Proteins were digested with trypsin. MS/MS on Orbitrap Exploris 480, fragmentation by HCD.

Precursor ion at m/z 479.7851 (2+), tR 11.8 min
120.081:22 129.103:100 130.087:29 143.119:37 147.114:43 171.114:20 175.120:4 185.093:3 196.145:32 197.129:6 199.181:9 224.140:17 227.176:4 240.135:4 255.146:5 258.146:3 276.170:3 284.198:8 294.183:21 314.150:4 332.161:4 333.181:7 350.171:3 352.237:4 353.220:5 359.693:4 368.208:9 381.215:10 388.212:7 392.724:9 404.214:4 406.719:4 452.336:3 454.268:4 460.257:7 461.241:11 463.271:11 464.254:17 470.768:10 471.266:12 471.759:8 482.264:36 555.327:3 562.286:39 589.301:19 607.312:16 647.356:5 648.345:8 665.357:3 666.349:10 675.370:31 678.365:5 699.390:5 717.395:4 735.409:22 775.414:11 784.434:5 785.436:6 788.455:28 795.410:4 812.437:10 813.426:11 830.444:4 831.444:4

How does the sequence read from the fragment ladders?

The precursor at m/z 479.7851 with charge 2+ has a neutral mass of 957.556 Da.

Starting from water plus a proton (19.018), the y series reads from the C-terminus:
y1 147.114: +128.096 = K
y(n) 333.181: +186.067 = perhaps W, or A + D, or E + G (order unknown)
y(n) 404.214: +71.033 = A
y(n) 461.241: +57.027 = G
y(n) 562.286: +101.045 = T
y(n) 675.370: +113.084 = L/I
y(n) 788.455: +113.085 = L/I
Last y ion to whole peptide (MH+): 170.11 = perhaps A + V, or G + L/I (order unknown)

The b series goes from the N-terminus, and its starting value is a proton (1.007):
b2 171.114: +170.107 = perhaps A + V, or G + L/I (order unknown)
b3 284.198: +113.084 = L/I

Sequence with mass gaps: [170.107 Da]LLTGA[186.067 Da]K. Any L could be I.

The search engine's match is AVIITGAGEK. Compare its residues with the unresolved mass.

170.107 Da is AV, whose residues add up to 170.106.
186.067 Da is GE, whose residues add up to 186.064.
The whole peptide comes to 957.549 Da, against 957.556 measured.

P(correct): 99%
Peak identities: 147.114 [y1], 333.181 [y3], 404.214 [y4], 461.241 [y5], 562.286 [y6], 675.370 [y7], 788.455 [y8], 171.114 [b2], 284.198 [b3], 129.103 [y1-18], 130.087 [y1-17], 258.146 [y2-18], 143.119 [a2], 471.266 [parent-17(2+)]